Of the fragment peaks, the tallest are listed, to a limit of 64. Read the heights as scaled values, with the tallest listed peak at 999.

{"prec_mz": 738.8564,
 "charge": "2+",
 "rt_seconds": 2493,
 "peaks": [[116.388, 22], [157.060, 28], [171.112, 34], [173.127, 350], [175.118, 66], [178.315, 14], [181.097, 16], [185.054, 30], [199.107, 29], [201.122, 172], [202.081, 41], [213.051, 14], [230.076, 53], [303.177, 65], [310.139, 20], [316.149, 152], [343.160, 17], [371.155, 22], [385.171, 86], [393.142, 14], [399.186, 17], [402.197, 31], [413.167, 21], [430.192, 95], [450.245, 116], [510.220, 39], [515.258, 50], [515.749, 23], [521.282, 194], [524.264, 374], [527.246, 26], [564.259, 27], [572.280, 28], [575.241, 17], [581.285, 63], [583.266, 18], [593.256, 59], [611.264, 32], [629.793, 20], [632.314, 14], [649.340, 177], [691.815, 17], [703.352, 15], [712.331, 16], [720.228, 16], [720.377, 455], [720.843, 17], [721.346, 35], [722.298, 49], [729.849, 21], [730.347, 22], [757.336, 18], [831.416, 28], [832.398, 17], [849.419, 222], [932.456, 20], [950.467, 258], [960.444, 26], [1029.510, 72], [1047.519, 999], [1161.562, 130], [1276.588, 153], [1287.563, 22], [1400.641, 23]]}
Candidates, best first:
  SLDNPTEAQAFQR (high, 99%)
Modified residues: none
Chemical formula: C62H97N19O23
Calculated monoisotopic mass: 1475.7005 Da
Error: -1.5 ppm
Matched intensity: 89%
Protein match: Eukaryotic translation initiation factor 3 subunit B (PRT1, A0A0K3CEB3)
Position in protein: 86-98
Organism: Rhodotorula toruloides
Cleavage: one end was not made by the enzyme
Fragment assignments:
171.112: internal-PT-CO
173.127: a2
175.118: y1
181.097: internal-PT-H2O
199.107: internal-PT
201.122: b2
202.081: internal-DN-CO
230.076: internal-DN
303.177: y2
316.149: b3
343.160: internal-LDN
399.186: internal-PTEA
402.197: a4
413.167: b4-NH3
430.192: b4
450.245: y3
510.220: b5-NH3
515.258: y9-H2O(2+)
515.749: y9-NH3(2+)
521.282: y4
524.264: y9(2+)
527.246: b5
572.280: y10-H2O(2+)
581.285: y10(2+)
611.264: b6-NH3
629.793: y11-H2O(2+)
632.314: y5-NH3
649.340: y5
703.352: y6-NH3
720.377: y6
729.849: precursor-H2O(2+)
730.347: precursor-NH3(2+)
757.336: b7
831.416: y7-H2O
832.398: y7-NH3
849.419: y7
932.456: y8-H2O
950.467: y8
1029.510: y9-H2O
1047.519: y9
1161.562: y10
1276.588: y11

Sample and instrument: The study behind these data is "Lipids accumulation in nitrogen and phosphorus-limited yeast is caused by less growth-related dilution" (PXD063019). The study covers Yarrowia lipolytica and Rhodotorula toruloides. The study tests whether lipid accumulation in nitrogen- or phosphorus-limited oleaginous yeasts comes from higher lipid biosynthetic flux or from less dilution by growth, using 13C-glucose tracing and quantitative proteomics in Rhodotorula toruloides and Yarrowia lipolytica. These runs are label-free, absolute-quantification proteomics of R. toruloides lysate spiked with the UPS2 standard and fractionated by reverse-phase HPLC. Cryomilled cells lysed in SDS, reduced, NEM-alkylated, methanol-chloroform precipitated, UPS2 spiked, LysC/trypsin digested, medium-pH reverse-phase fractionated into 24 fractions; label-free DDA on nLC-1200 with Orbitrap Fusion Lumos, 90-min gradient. Sample conditions: strain: IFO0880; material: cells; method: label-free data-dependent acquisition, Orbitrap Fusion Lumos. Protein digestion was performed with trypsin. The peptide ions were fragmented by HCD.